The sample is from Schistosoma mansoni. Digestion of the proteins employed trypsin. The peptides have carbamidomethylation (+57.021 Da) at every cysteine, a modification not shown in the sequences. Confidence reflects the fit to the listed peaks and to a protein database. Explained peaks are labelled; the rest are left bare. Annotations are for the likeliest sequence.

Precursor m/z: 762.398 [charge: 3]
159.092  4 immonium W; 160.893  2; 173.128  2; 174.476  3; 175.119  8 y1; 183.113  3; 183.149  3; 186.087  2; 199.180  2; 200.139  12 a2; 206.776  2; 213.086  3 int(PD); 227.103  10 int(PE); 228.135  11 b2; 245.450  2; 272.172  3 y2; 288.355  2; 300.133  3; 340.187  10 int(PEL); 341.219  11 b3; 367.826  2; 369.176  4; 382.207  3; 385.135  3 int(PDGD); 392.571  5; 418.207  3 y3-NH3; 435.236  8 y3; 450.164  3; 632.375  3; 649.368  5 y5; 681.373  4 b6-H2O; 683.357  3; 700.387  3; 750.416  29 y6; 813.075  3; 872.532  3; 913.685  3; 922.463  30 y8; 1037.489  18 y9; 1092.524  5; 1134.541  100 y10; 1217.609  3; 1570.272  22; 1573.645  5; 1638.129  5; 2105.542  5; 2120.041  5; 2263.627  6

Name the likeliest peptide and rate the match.
1) NLLWTAPELLPDGDTTIYPR, probability 99%

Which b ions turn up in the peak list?
b2 and b3.

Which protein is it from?
Guanylate cyclase (A0A3Q0KNJ8), residues 1001 to 1020.

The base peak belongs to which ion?
The ion at m/z 1134.541 is y10, corresponding to the last 10 residues (PDGDTTIYPR), charge 1+.

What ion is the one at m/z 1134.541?
m/z 1134.541 corresponds to y10, i.e. the last 10 residues (PDGDTTIYPR), charge 1+.